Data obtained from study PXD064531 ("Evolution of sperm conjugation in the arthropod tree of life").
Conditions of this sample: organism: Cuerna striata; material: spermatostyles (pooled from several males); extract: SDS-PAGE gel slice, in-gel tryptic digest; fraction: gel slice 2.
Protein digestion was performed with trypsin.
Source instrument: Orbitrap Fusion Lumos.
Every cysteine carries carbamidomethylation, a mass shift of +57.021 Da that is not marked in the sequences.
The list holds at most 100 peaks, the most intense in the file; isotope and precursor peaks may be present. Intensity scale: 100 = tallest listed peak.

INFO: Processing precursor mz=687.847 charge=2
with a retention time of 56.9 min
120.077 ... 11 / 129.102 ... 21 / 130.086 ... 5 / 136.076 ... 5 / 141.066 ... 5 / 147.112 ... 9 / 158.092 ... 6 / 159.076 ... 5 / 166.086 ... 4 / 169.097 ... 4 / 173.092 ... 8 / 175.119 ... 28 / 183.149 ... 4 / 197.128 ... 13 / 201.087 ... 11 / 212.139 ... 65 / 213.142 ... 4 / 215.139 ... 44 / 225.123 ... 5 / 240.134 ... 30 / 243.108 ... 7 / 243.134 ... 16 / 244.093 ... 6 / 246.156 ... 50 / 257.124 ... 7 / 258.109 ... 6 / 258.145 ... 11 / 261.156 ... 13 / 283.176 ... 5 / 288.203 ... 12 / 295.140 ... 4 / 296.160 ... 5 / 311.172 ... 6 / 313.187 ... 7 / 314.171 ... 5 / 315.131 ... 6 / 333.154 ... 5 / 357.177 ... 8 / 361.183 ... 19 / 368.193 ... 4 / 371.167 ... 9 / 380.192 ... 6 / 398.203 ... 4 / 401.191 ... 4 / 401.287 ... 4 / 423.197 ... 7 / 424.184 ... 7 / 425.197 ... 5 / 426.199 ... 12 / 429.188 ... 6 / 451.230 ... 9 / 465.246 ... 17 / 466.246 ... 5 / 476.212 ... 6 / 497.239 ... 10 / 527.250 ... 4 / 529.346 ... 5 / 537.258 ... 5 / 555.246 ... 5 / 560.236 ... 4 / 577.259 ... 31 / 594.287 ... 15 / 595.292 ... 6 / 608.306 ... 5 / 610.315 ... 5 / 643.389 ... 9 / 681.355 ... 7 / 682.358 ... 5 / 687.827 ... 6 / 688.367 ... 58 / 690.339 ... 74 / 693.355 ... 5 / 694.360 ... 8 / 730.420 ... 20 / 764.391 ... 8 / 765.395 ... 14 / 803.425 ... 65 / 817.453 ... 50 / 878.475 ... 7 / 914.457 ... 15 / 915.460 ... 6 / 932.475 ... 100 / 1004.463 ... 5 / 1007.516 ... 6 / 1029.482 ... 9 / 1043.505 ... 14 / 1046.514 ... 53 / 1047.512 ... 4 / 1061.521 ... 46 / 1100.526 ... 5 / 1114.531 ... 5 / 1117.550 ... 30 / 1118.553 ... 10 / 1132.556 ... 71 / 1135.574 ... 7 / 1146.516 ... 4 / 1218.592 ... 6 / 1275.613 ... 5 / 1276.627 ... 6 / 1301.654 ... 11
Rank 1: VGTANEILTDDAR
Match confidence: 0.99
Lower-ranked matches: none
Modified residues: none | Explained intensity: 50% | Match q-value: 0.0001
Fragment ions: 129.102 is a(2) | 141.066 is internal GT-H2O | 158.092 is y(1)-NH3 | 159.076 is internal GT | 173.092 is internal TA | 175.119 is y(1) | 197.128 is internal LT-H2O | 215.139 is internal LT | 225.123 is internal EI-H2O | 240.134 is b(3)-H2O | 243.134 is internal EI | 244.093 is internal NE | 246.156 is y(2) | 258.145 is b(3) | 311.172 is b(4)-H2O | 315.131 is internal ANE | 357.177 is internal NEI | 361.183 is y(3) | 426.199 is b(5)-NH3 | 476.212 is y(4) | 555.246 is b(6)-NH3 | 560.236 is y(5)-NH3 | 577.259 is y(5) | 690.339 is y(6) | 803.425 is y(7) | 914.457 is y(8)-H2O | 915.460 is y(8)-H2O M+1 | 932.475 is y(8) | 1029.482 is y(9)-NH3 | 1046.514 is y(9) | 1047.512 is y(9) M+1 | 1100.526 is y(10)-NH3 | 1117.550 is y(10) | 1118.553 is y(10) M+1 | 1218.592 is y(11) | 1275.613 is y(12)